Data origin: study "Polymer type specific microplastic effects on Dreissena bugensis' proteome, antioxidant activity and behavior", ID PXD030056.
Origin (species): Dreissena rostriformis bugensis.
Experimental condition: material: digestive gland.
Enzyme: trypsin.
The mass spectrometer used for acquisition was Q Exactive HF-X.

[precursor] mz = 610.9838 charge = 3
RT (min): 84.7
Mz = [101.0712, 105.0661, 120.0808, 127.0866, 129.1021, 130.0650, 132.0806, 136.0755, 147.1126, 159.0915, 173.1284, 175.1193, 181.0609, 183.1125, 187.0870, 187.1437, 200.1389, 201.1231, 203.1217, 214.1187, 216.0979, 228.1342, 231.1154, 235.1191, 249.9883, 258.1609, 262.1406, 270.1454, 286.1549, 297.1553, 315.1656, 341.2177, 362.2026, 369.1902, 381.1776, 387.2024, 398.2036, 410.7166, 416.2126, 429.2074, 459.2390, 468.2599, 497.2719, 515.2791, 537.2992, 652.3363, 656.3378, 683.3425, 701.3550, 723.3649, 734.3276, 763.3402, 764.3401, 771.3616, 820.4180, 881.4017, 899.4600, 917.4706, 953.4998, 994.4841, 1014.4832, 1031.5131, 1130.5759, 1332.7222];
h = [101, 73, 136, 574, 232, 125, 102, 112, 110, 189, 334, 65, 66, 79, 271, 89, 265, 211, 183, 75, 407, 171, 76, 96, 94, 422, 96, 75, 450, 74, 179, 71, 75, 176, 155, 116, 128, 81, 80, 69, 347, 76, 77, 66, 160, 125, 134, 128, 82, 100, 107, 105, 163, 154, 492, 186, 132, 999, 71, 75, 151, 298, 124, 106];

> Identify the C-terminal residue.
Lysine, symbol K.

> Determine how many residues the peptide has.
The peptide has 16 residues.

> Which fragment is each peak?
147.11 y1 | 262.14 y2 | 537.30 y4 | 652.34 y5 | 723.36 y6 | 820.42 y7 | 410.72 y7++ | 917.47 y8 | 459.24 y8++ | 1031.51 y9 | 1130.58 y10 | 286.15 b2 | 387.20 b3 | 701.36 b6 | 129.10 y1-H2O | 899.46 y8-H2O | 1014.48 y9-NH3 | 369.19 b3-H2O | 468.26 b4-H2O | 683.34 b6-H2O | 258.16 a2 | 173.13 int TV-CO | 183.11 int TV-H2O | 200.14 int QV-CO | 201.12 int TV | 214.12 int VN | 216.10 int SQ | 228.13 int QV | 297.16 int VSQ-H2O | 315.17 int VSQ | 381.18 int PPAD | 416.21 int TVSQ | 429.21 int SQVN | 656.34 int PPADFK | 101.07 Imm-Q | 120.08 Imm-F | 159.09 Imm-W

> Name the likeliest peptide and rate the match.
VWTVSQVNPPADFKDK, probability 99%

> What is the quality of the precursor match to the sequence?
A theoretical m/z of 610.9843 puts the error at -0.9 ppm.

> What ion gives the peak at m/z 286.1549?
That's b2 at m/z 286.1549, in other words the first 2 residues (VW), charge 1+.

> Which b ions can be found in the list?
b2, b3 and b6.

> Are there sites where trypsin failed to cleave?
Yes: after K14 (1 in all).